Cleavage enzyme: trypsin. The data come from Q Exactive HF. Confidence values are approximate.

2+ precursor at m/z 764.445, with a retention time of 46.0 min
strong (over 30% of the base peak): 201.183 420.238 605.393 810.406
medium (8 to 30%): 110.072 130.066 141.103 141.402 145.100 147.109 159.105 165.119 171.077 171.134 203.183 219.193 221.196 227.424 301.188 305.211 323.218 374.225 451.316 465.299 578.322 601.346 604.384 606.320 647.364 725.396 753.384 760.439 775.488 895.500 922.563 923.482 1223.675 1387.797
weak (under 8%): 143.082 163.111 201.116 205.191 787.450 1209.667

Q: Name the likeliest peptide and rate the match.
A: (+304.21)-DWFGLPGK(+304.21)
Confidence in the match: 0.99
Runners-up: none

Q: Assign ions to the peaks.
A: y1 (451.316), y3 (605.393), y5 (775.488), y6 (922.563), b1 (420.238), b2 (606.320), b3 (753.384), b4 (810.406), b5 (923.482), a2 (578.322), a3 (725.396), a5 (895.500), tag ion (305.211)

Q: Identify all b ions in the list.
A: b1, b2, b3, b4 and b5.

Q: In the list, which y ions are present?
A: y1, y3, y5 and y6.